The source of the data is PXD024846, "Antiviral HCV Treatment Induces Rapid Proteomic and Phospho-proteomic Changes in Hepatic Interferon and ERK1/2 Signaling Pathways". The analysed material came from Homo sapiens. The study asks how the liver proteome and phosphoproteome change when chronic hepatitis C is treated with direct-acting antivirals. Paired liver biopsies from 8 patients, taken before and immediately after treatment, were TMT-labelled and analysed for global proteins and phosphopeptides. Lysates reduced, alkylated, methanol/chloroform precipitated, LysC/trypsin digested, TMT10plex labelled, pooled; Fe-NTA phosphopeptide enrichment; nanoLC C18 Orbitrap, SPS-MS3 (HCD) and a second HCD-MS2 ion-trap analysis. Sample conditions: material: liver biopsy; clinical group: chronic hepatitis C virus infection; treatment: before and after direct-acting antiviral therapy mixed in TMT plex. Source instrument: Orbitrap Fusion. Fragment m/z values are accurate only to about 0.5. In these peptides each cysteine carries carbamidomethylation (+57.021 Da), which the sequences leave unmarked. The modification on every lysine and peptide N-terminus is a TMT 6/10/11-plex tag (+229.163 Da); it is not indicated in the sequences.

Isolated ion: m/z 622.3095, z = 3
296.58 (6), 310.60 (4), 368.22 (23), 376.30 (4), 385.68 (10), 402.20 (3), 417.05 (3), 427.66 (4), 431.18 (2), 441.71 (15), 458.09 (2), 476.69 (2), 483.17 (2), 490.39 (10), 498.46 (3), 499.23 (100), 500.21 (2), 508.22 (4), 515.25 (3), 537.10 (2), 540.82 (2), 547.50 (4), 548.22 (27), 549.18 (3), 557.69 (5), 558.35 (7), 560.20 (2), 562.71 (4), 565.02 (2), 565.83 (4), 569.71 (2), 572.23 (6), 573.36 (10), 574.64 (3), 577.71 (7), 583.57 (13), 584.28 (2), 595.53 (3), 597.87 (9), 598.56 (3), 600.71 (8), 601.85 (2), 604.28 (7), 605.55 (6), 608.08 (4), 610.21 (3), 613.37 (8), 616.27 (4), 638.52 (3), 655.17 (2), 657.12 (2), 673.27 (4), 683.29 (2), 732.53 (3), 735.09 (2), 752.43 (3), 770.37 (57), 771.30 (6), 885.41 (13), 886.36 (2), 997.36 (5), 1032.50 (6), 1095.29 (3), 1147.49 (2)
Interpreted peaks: y3 +VQR = 402.20 | y4 +L = 515.25 | y5 +G = 572.23 | y6 +T = 673.27 | y7 +P = 770.37 | y7++ = 385.68 | y8 +D = 885.41 | y9 +F = 1032.50 | y10 +D = 1147.49 | b7 = 1095.29 | b3-H3PO4 = 483.17 | b4-H3PO4++ = 310.60 | b5-H3PO4++ = 368.22 | b6-H3PO4++ = 441.71 | b7-H3PO4 = 997.36 | b7-H3PO4++ = 499.23 | b9-H3PO4++ = 598.56 | b11-H3PO4++ = 683.29 | b7++ or b8-H3PO4++ = 548.22 | y7 isotope = 771.30 | y8 isotope = 886.36
Shortlist:
1. IAS(+79.97)HDFDPTGLVQR	0.99
Elemental formula: C76[13C]4H127N21[15N]O27P
Calculated mass: 1863.9083 Da
Precursor error: -0.9 ppm
Matched intensity: 62%
Bond coverage: 8 of 13
Residues the ladder does not order: I1-H4, V12-R14